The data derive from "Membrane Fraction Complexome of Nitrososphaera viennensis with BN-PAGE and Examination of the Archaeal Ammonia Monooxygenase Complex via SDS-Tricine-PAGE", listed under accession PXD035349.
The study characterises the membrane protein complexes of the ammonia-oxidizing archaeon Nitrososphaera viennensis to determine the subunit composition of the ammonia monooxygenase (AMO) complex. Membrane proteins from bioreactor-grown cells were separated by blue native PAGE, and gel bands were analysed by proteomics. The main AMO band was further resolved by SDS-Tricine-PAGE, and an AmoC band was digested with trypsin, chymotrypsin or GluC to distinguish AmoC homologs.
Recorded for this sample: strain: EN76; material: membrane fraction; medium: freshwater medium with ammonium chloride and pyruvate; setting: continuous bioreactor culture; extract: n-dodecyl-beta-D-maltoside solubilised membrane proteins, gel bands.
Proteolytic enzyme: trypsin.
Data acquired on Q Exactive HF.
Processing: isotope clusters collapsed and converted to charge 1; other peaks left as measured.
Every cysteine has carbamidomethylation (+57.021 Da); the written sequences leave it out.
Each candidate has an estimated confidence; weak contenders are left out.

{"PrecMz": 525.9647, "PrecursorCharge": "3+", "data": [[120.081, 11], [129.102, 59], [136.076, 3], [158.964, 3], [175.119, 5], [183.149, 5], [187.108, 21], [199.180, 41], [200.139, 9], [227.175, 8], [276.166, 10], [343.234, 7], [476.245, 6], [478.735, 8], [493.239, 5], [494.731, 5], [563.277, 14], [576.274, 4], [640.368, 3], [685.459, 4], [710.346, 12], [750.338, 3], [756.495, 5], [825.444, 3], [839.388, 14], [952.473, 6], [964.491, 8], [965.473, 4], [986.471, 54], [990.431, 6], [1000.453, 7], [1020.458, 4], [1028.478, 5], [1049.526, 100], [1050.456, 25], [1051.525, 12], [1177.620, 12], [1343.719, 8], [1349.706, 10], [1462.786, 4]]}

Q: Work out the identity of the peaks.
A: imm(F) (120.08) | y1 (175.12) | a2 (199.18) | internal-AK (200.14) | b2 (227.18) | y2 (276.17) | y4 (476.25) | y5 (563.28) | y6 (710.35) | y7 (839.39) | y8 (952.47) | y9 (1049.53) | y10 (1177.62) | y12 (1349.71) | y13 (1462.79)

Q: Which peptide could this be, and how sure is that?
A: IITAKPIEFSAETR, confident